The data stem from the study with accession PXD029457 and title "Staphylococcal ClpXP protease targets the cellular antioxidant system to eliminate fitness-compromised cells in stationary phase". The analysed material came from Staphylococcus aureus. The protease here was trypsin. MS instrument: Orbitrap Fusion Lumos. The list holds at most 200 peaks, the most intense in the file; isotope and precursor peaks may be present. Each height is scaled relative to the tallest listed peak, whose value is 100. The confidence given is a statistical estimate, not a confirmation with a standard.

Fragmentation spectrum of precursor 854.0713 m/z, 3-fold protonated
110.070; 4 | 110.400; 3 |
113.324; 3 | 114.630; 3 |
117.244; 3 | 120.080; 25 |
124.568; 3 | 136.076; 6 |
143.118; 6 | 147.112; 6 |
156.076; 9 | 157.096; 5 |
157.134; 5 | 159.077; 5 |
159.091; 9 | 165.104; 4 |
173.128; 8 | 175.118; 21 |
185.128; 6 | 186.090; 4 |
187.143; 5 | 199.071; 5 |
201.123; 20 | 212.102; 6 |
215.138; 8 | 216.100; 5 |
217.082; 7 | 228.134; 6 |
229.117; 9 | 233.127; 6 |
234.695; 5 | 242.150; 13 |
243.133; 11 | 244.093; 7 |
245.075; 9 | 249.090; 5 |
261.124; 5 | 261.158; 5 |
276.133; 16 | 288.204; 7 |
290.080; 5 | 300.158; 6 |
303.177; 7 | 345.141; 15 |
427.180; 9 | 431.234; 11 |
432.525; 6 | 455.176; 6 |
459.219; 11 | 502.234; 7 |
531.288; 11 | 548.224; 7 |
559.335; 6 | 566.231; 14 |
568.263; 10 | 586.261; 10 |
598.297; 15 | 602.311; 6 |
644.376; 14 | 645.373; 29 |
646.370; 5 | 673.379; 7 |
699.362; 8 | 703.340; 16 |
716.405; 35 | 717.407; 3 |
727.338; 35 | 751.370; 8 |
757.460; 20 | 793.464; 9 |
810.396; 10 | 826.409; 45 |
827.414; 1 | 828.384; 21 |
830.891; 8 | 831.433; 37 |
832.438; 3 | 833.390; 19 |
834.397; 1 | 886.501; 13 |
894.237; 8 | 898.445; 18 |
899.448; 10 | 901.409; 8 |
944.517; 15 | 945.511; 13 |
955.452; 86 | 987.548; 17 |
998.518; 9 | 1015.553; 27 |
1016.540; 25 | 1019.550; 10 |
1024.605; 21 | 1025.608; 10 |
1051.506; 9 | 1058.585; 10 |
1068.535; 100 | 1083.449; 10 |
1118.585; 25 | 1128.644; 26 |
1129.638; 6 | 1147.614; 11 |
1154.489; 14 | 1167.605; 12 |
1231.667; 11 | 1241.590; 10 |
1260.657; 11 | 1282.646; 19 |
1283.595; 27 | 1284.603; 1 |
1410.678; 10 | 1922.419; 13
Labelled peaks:
- 175.118: y1
- 598.297: y4
- 727.338: y5
- 826.409: y6
- 955.452: y7
- 1068.535: y8
- 1167.605: y9
- 1410.678: y11
- 249.090: b2
- 566.231: b5
- 833.390: b8
- 1051.506: y8-NH3
- 502.234: b5-CH4SO
- 548.224: b5-H2O
- 345.141: internal TQD
- 120.080: imm. F
- 827.414: y6 13C
- 834.397: b8 13C
Best match: M(+15.99)TIGM(+15.99)PGLSETQDVIEVEFFER 0.99
Precursor error: +1.9 ppm
Intensity explained: 30%
Neutral mass: 2559.192 Da